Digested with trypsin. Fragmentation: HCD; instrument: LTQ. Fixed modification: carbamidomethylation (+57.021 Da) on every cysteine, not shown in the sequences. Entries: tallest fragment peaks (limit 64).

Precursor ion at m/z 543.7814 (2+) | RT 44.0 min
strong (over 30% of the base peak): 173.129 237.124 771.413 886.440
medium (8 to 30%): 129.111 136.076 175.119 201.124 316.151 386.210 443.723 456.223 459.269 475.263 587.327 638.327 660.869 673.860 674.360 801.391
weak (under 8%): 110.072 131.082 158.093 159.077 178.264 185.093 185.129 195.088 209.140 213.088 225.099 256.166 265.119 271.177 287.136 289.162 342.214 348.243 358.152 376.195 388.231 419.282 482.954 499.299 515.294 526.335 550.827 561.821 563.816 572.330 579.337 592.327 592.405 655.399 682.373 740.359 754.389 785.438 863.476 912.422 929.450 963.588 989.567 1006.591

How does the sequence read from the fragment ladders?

The neutral mass calculated from the precursor m/z 543.7814 and charge 2+ is 1085.548 Da.

With water plus a proton (19.018) as the starting point, the y ladder from the C-terminus reads:
y1 175.119: +156.101 = R
y2 289.162: +114.043 = N
y3 388.231: +99.069 = V
y4 459.269: +71.038 = A
y5 587.327: +128.058 = Q
y6 674.360: +87.033 = S
y7 771.413: +97.053 = P
y8 886.440: +115.027 = D
The last y ion falls 200.12 short of MH+, which corresponds to a gap (could be L/I + S, or T + V, in either order)

The b ions, taken from the N-terminus, build up from a proton (1.007):
b2 201.124: +200.117 = a gap (could be L/I + S, or T + V, in either order)
b3 316.151: +115.027 = D

From these steps alone: <gap 200.117>DPSQAVNR.

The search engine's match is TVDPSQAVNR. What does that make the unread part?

TV weighs 200.116, for the gap of 200.117.
Total: 1085.547 Da calculated, 1085.548 Da from the precursor.

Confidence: 99%
Fragment ions: 158.093 [y1-NH3] | 173.129 [a2] | 175.119 [y1] | 185.093 [internal PS] | 201.124 [b2] | 213.088 [internal DP] | 287.136 [internal SQA] | 289.162 [y2] | 316.151 [b3] | 386.210 [y7++] | 388.231 [y3] | 443.723 [y8++] | 459.269 [y4] | 587.327 [y5] | 674.360 [y6] | 754.389 [y7-NH3] | 771.413 [y7] | 886.440 [y8]